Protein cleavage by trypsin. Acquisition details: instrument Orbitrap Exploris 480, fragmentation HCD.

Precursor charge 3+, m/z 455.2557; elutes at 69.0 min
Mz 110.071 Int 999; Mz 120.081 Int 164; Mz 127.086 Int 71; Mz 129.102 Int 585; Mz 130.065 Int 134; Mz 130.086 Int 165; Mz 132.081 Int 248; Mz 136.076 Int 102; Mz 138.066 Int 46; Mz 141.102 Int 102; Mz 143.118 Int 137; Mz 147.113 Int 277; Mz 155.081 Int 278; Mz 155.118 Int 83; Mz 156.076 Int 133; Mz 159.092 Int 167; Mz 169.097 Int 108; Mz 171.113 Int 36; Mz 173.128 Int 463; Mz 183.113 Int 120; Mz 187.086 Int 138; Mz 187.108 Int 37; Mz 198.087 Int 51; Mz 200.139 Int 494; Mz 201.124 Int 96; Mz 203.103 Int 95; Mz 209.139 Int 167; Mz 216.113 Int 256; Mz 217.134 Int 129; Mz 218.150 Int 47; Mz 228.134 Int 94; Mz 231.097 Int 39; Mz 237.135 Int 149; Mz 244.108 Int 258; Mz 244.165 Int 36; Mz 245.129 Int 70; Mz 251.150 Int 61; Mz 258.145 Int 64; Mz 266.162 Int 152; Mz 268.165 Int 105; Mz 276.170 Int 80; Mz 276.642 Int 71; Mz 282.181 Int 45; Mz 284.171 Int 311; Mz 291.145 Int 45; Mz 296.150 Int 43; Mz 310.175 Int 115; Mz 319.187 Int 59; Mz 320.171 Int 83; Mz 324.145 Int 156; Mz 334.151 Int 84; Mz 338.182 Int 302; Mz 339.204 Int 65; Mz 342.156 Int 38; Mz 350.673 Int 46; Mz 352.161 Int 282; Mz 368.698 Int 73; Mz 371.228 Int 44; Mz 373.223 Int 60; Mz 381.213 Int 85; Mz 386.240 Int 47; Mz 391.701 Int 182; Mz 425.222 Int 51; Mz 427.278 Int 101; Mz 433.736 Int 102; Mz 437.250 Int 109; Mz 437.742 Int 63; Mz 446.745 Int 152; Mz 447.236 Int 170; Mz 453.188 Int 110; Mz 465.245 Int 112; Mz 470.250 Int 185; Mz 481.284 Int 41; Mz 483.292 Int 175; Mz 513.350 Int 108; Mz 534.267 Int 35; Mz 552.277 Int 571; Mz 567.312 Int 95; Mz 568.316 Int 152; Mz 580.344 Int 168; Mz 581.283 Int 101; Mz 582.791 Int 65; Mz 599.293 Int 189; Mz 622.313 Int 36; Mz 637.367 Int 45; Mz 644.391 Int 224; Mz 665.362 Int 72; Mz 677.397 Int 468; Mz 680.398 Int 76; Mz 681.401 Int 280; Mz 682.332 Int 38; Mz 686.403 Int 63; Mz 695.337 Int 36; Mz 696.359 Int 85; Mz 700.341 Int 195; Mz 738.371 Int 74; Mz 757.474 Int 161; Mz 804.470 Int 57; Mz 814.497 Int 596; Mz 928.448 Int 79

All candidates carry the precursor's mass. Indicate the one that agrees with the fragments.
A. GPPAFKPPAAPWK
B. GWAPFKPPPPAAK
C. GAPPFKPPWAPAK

Option B, GWAPFKPPPPAAK.

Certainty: 99%
Ion assignments: 120.081 -> imm. F, 129.102 -> y1-H2O, 130.086 -> y1-NH3, 147.113 -> y1, 159.092 -> imm. W, 200.139 -> y2-H2O, 201.124 -> y2-NH3, 216.113 -> a2, 218.150 -> y2, 244.108 -> b2, 339.204 -> y7++, 386.240 -> y4, 483.292 -> y5, 580.344 -> y6, 677.397 -> y7